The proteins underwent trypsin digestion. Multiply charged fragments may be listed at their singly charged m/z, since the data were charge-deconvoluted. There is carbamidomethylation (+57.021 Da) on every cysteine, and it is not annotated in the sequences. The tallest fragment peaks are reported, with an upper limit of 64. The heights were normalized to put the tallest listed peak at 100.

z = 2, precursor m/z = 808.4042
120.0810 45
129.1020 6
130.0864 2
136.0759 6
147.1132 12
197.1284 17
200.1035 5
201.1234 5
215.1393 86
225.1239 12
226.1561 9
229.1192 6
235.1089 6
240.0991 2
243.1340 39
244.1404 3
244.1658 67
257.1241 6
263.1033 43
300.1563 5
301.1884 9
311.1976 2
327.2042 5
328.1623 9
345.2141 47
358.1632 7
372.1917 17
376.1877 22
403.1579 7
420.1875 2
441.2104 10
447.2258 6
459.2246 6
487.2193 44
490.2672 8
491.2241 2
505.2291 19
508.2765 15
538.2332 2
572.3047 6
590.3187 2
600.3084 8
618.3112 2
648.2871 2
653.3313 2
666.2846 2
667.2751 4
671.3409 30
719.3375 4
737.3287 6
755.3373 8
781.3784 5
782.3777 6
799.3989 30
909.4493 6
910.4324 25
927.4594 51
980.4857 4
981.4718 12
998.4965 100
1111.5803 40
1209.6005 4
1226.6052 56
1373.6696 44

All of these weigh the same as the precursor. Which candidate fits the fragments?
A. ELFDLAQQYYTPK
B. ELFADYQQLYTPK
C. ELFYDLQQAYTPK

Option A: ELFDLAQQYYTPK.

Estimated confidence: 0.99
Peak labels:
120.0810 imm. F
129.1020 y1-H2O+
130.0864 y1-NH3+
136.0759 imm. Y
147.1132 y1+
200.1035 internal AQ
201.1234 internal DL-CO
215.1393 a2+
225.1239 b2-H2O+
226.1561 y2-H2O+
229.1192 internal DL
235.1089 internal FD-CO
243.1340 b2+
244.1658 y2+
257.1241 internal QQ
263.1033 internal FD
300.1563 internal DLA
327.2042 y3-H2O+
328.1623 internal AQQ
345.2141 y3+
372.1917 b3-H2O+
376.1877 internal LFD
420.1875 internal QQY
447.2258 internal FDLA
487.2193 b4-H2O+
490.2672 y4-H2O+
491.2241 internal AQQY
505.2291 b4+
508.2765 y4+
590.3187 a5+
600.3084 b5-H2O+
618.3112 b5+
653.3313 y5-H2O+
671.3409 y5+
782.3777 y6-NH3+
799.3989 y6+
909.4493 y7-H2O+
910.4324 y7-NH3+
927.4594 y7+
980.4857 y8-H2O+
981.4718 y8-NH3+
998.4965 y8+
1111.5803 y9+
1226.6052 y10+
1373.6696 y11+